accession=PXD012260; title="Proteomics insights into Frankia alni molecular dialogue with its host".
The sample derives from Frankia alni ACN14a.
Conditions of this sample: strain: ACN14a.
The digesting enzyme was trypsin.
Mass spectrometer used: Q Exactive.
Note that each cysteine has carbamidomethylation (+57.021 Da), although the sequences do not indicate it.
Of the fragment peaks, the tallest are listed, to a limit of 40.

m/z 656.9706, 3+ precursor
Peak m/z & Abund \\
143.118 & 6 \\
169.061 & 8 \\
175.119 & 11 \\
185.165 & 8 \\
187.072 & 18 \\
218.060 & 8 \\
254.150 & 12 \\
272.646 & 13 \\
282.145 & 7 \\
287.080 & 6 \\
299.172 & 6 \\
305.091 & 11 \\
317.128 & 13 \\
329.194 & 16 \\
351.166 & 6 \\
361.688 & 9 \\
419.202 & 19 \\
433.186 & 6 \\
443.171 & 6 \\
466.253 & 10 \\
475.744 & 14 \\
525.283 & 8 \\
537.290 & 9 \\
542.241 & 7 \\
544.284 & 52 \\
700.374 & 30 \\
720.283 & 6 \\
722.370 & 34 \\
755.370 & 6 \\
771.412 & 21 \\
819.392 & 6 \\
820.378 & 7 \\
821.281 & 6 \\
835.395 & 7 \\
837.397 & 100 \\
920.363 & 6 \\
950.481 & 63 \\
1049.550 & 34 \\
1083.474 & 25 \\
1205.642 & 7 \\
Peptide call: EGICGSCGVVIN(deam)GQAHGPR, probability 99%
Modifications: deamidation on N12
Molecular formula: C79H129N27O28S2
Monoisotopic mass: 1967.8942 Da
Precursor mass error: -2.1 ppm
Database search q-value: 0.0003
Protein: Succinate dehydrogenase iron-sulfur protein (sdhB, Q0RE26)
Assigned peaks: 837.397 is y8; 950.481 is y9; 1049.550 is y10; 722.370 is y7; 419.202 is y8²⁺; 187.072 is b2; 329.194 is y3; 475.744 is y9²⁺; 317.128 is internal CGV; 305.091 is internal CGS; 175.119 is y1; 466.253 is y4; 537.290 is y5; 361.688 is y7²⁺; 525.283 is y10²⁺; 218.060 is internal CG; 169.061 is b2-H2O; 1205.642 is y12; 282.145 is b3-H2O; 820.378 is y8-NH3; 287.080 is internal CGS-H2O; 755.370 is y15²⁺; 920.363 is b9